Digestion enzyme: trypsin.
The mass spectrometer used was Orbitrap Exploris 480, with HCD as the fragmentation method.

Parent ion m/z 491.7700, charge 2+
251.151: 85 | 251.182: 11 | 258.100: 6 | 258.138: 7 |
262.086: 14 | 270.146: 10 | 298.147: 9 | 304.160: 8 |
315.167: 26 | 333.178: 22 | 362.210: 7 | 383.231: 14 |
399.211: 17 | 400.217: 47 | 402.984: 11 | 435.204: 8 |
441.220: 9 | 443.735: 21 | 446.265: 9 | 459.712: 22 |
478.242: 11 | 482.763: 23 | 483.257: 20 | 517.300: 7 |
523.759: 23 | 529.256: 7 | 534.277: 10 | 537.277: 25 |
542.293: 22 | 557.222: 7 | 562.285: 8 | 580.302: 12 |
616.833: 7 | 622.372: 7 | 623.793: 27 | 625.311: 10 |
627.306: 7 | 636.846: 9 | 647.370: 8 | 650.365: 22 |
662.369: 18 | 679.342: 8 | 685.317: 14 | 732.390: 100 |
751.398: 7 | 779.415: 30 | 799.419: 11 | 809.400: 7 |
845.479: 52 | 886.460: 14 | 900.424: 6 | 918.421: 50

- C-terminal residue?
  The residue is lysine (K).

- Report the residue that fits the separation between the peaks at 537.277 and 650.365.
  The match is leucine or isoleucine (L/I): gap 113.088, residue mass 113.084.

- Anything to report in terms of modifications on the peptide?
  No modifications to list.

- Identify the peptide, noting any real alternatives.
  HLSQALEGK 0.99

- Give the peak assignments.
  b2	251.151
y3-H2O	315.167
y3	333.178
y4	446.265
precursor-H2O 2+	482.763
precursor-NH3 2+	483.257
y5	517.300
b5	537.277
a6	622.372
b6	650.365
y7	732.390
b7	779.415
y8	845.479